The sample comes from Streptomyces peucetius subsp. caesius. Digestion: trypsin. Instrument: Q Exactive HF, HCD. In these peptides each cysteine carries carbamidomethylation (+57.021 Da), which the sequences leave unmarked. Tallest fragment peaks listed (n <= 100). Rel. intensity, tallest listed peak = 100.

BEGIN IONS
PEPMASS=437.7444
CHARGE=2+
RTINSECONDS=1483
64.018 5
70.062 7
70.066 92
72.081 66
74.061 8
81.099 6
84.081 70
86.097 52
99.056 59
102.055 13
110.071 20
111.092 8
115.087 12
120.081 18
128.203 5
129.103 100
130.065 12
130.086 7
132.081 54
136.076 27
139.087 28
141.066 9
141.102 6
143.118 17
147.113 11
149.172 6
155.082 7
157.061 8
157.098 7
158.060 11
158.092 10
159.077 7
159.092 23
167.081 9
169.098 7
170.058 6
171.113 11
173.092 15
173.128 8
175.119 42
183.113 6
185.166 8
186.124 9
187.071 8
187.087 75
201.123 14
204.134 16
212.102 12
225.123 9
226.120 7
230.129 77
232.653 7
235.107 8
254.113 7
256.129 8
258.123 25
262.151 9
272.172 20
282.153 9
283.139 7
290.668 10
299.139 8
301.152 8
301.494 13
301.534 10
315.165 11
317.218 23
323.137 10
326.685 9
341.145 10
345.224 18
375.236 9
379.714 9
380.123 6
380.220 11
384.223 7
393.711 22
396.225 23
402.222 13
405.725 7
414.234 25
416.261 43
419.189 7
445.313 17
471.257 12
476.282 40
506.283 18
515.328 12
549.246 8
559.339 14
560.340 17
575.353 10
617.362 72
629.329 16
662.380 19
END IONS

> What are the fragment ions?
147.113 (y1); 204.134 (y2); 317.218 (y3); 445.313 (y4); 560.340 (y5); 617.362 (y6); 402.222 (y7^2+); 258.123 (b2); 129.103 (y1-H2O); 130.086 (y1-NH3); 186.124 (y2-H2O); 393.711 (y7-NH3^2+); 230.129 (a2); 301.152 (GDK internal); 414.234 (GDKL internal); 84.081 (imm K-NH3); 86.097 (imm L/I); 159.092 (imm W)

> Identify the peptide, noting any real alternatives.
AWGDKLGK
Conf.: 0.99

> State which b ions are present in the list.
b2.